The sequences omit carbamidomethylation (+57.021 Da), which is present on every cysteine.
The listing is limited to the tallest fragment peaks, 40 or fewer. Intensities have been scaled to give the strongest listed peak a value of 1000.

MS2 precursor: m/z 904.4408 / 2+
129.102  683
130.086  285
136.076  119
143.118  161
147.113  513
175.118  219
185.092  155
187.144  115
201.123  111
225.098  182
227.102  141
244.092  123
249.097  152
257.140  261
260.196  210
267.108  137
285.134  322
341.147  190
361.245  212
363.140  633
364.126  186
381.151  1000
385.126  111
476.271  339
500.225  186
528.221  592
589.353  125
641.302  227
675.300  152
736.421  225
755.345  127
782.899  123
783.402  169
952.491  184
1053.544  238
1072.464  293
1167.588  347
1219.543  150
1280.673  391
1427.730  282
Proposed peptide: NEHFLNTTDFLDTIK
Probability: 0.99
Modifications: none; Precursor error: -6.5 ppm; Cleavages seen: 12 of 14; From protein: Isocitrate dehydrogenase [NADP], mitochondrial (IDH2, P48735); Organism: Homo sapiens; Precursor neutral mass: 1806.867 Da
Peak annotations:
129.102  683 = y1-H2O
130.086  285 = y1-NH3
136.076  119 = none
143.118  161 = none
147.113  513 = y1
175.118  219 = none
185.092  155 = none
187.144  115 = none
201.123  111 = none
225.098  182 = none
227.102  141 = none
244.092  123 = b2
249.097  152 = EH-H2O internal
257.140  261 = HF-CO internal
260.196  210 = y2
267.108  137 = EH internal
285.134  322 = HF internal
341.147  190 = none
361.245  212 = y3
363.140  633 = b3-H2O
364.126  186 = b3-NH3
381.151  1000 = b3
385.126  111 = none
476.271  339 = y4
500.225  186 = a4
528.221  592 = b4
589.353  125 = y5
641.302  227 = b5
675.300  152 = none
736.421  225 = y6
755.345  127 = b6
782.899  123 = y13^2
783.402  169 = y13^2 iso1
952.491  184 = y8
1053.544  238 = y9
1072.464  293 = b9
1167.588  347 = y10
1219.543  150 = b10
1280.673  391 = y11
1427.730  282 = y12

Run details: The sample analysed here came from Homo sapiens. Sample details: clinical group: rheumatoid arthritis; material: CD56+ NK cells; method: LC-MS/MS Q Exactive. These are HCD spectra.